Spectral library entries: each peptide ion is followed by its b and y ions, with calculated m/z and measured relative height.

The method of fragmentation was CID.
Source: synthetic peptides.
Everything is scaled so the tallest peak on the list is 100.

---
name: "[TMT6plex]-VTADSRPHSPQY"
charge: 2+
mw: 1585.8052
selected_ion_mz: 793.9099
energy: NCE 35
mz: [329.239, 407.193, 430.286, 494.225, 501.323, 547.301, 590.817, 616.350, 631.283, 639.344, 703.382, 728.336, 859.484, 884.437, 971.469, 1086.496, 1093.595, 1157.533, 1180.627, 1258.581]
relInt: [10, 7, 5, 3, 4, 6, 7, 97, 3, 2, 26, 10, 12, 2, 100, 5, 4, 4, 6, 17]
ann: ["b1+", "y3+", "b2+", "y4+", "b3+", "b8++", "b9++", "b4+", "y5+", "b10++", "b5+", "y6+", "b6+", "y7+", "y8+", "y9+", "b8+", "y10+", "b9+", "y11+"]

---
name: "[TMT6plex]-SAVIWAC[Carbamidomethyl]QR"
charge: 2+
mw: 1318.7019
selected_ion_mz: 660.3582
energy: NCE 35
mz: [303.178, 317.202, 360.666, 388.239, 463.208, 487.308, 534.245, 600.392, 720.325, 786.471, 833.409, 857.508, 932.477, 1003.514, 1017.539, 1145.598]
relInt: [6, 26, 14, 47, 8, 92, 22, 100, 55, 46, 59, 50, 29, 30, 16, 11]
ann: ["y2+", "b1+", "y5++", "b2+", "y3+", "b3+", "y4+", "b4+", "y5+", "b5+", "y6+", "b6+", "y7+", "y8+", "b7+", "b8+"]

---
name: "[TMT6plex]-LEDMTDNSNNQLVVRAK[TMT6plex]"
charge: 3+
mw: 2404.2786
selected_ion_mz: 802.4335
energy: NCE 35
mz: [343.254, 376.276, 401.279, 447.313, 457.821, 472.297, 521.850, 578.872, 587.324, 603.414, 635.893, 679.409, 702.482, 718.364, 736.431, 793.944, 819.412, 844.468, 909.988, 914.635, 934.439, 967.502, 979.994, 1015.512, 1032.023, 1042.693, 1048.482, 1135.514, 1156.736, 1249.557, 1270.779, 1357.811, 1363.600, 1471.854, 1491.658]
relInt: [8, 13, 2, 10, 4, 14, 5, 4, 56, 7, 4, 10, 8, 12, 100, 13, 7, 11, 82, 8, 43, 20, 8, 6, 21, 3, 6, 2, 3, 3, 2, 2, 3, 2, 2]
ann: ["b1+", "y1+", "y5++", "y2+", "y6++", "b2+", "y7++", "y8++", "b3+", "y3+", "y9++", "y10++", "y4+", "b4+", "y11++", "y12++", "b5+", "y13++", "y14++", "y6+", "b6+", "y15++", "b15++", "b16++", "y16++", "y7+", "b7+", "b8+", "y8+", "b9+", "y9+", "y10+", "b10+", "y11+", "b11+"]

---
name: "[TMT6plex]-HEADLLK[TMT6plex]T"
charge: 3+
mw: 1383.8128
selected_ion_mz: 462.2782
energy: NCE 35
mz: [284.158, 341.672, 352.249, 398.214, 454.756, 477.323, 567.309, 590.407, 633.385, 682.336, 703.492, 795.420]
relInt: [7, 43, 2, 100, 2, 64, 2, 21, 5, 12, 2, 17]
ann: ["b3++", "b4++", "y4++", "b5++", "b6++", "y2+", "b3+", "y3+", "b7++", "b4+", "y4+", "b5+"]

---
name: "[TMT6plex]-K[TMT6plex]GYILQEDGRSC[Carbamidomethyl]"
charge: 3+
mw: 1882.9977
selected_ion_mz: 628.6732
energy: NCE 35
mz: [266.081, 294.218, 322.728, 404.260, 460.802, 479.203, 517.344, 581.373, 587.428, 594.230, 645.895, 703.408, 723.273, 731.919, 807.513, 851.331, 853.486, 920.597, 964.415, 1033.681, 1077.499, 1297.584]
relInt: [3, 1, 3, 24, 17, 45, 13, 13, 2, 8, 15, 100, 7, 5, 3, 7, 1, 3, 9, 3, 3, 1]
ann: ["y2+", "b1++", "b2++", "b3++", "b4++", "y4+", "b5++", "b6++", "b1+", "y5+", "b7++", "b8++", "y6+", "b9++", "b3+", "y7+", "b11++", "b4+", "y8+", "b5+", "y9+", "y11+"]

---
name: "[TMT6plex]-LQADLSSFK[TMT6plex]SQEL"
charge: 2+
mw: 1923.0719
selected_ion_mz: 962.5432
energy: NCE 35
mz: [343.254, 471.313, 534.300, 542.350, 577.816, 634.358, 657.377, 724.929, 727.390, 768.445, 770.461, 791.420, 832.475, 833.493, 857.493, 896.996, 944.525, 980.561, 1067.593, 1091.593, 1154.625, 1267.710, 1382.736, 1448.851, 1453.774, 1581.832]
relInt: [27, 27, 4, 19, 4, 8, 85, 54, 8, 38, 31, 15, 73, 31, 23, 88, 100, 12, 23, 12, 38, 69, 12, 4, 15, 23]
ann: ["b1+", "b2+", "y7++", "b3+", "y8++", "y9++", "b4+", "b9++", "y11++", "b10++", "b5+", "y12++", "b11++", "y5+", "b6+", "b12++", "b7+", "y6+", "y7+", "b8+", "y8+", "y9+", "y10+", "b9+", "y11+", "y12+"]

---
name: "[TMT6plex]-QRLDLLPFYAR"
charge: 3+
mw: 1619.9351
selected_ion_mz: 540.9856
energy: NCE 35
mz: [175.119, 257.669, 314.211, 327.174, 358.229, 371.724, 409.219, 428.266, 484.808, 497.771, 533.335, 556.288, 606.869, 653.341, 688.400, 723.919, 742.441, 766.425, 855.525, 879.509, 968.609, 994.536]
relInt: [4, 7, 2, 7, 2, 100, 4, 15, 18, 4, 3, 5, 22, 39, 24, 19, 1, 7, 2, 37, 4, 1]
ann: ["y1+", "b2++", "b3++", "y5++", "b1+", "b4++", "y3+", "b5++", "b6++", "y8++", "b7++", "y4+", "b8++", "y5+", "b9++", "b10++", "b4+", "y6+", "b5+", "y7+", "b6+", "y8+"]

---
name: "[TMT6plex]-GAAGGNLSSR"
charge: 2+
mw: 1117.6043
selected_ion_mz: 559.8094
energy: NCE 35
mz: [175.119, 262.151, 287.192, 288.659, 317.169, 345.680, 349.183, 358.229, 381.199, 416.717, 429.266, 462.267, 486.287, 543.309, 576.310, 633.331, 657.352, 690.353, 761.390, 770.436, 832.427, 857.468, 944.500]
relInt: [23, 8, 23, 3, 2, 2, 6, 36, 2, 7, 39, 13, 29, 38, 5, 8, 100, 37, 51, 75, 21, 50, 42]
ann: ["y1+", "y2+", "b1+", "y5++", "y6++", "y7++", "y3+", "b2+", "y8++", "y9++", "b3+", "y4+", "b4+", "b5+", "y5+", "y6+", "b6+", "y7+", "y8+", "b7+", "y9+", "b8+", "b9+"]

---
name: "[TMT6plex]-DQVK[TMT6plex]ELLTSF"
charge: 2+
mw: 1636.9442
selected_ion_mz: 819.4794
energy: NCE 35
mz: [345.197, 473.256, 529.816, 572.324, 586.358, 642.900, 693.424, 709.377, 736.940, 929.582, 1058.625, 1066.635, 1165.703, 1171.709, 1284.793, 1293.762]
relInt: [26, 14, 75, 54, 95, 100, 58, 2, 86, 6, 9, 14, 6, 11, 8, 14]
ann: ["b1+", "b2+", "b5++", "b3+", "b6++", "b7++", "b8++", "y6+", "b9++", "b4+", "b5+", "y7+", "y8+", "b6+", "b7+", "y9+"]